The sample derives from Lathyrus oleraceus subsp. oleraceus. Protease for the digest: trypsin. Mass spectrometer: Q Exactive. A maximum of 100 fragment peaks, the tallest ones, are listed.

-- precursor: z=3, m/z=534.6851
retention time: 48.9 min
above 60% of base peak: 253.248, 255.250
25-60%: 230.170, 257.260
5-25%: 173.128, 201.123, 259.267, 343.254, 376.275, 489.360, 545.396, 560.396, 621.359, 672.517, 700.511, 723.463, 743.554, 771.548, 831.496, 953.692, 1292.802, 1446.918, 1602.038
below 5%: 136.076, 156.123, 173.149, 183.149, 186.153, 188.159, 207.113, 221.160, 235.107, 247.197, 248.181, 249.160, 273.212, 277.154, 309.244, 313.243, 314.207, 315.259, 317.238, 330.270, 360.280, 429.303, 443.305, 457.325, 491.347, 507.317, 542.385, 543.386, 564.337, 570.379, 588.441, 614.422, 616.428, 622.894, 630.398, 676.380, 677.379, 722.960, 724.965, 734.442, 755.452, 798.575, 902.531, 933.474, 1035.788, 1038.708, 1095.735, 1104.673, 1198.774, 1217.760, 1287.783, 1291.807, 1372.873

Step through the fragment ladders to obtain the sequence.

In neutral form, the 3+ precursor at m/z 534.6851 has a mass of 1601.033 Da.

y ions, from the C-terminus, starting at water plus a proton (19.018):
y1 376.275: +357.257 = K(+229.16)
y2 507.317: +131.042 = M
y3 564.337: +57.020 = G
y4 621.359: +57.022 = G
y5 734.442: +113.083 = L/I
y6 831.496: +97.054 = P
y7 902.531: +71.035 = A
MH+ exceeds the last y ion by 699.51, corresponding to a mass that would fit K(+229.16) + L/I, after taking off the terminal +229.16

Start at 1.007 (a proton) and follow the b series from the N-terminus:
b1 343.254: +342.247 = L/I with the terminal +229.16
b2 700.511: +357.257 = K(+229.16)
b3 771.548: +71.037 = A
b? 1038.708: +267.160 = residues not identified by this step
b? 1095.735: +57.027 = G
Interval from the last b ion to the full peptide (MH+ less H2O): 488.30 = a mass that would fit K(+229.16) + M

The match is the peptide (+229.16)-LK(+229.16)APLGGMK(+229.16). Its calculated mass is 1601.031 Da. The masses do not tell L from I, so that choice is not read from the ladders.

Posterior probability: 99%
Assigned peaks: 376.28 y_1, 507.32 y_2, 564.34 y_3, 621.36 y_4, 734.44 y_5, 831.50 y_6, 902.53 y_7, 630.40 y_8++, 343.25 b_1, 700.51 b_2, 771.55 b_3, 491.35 b_5++, 1038.71 b_6, 1095.74 b_7, 315.26 a_1, 672.52 a_2, 743.55 a_3, 1602.04 p, 230.17 tag ion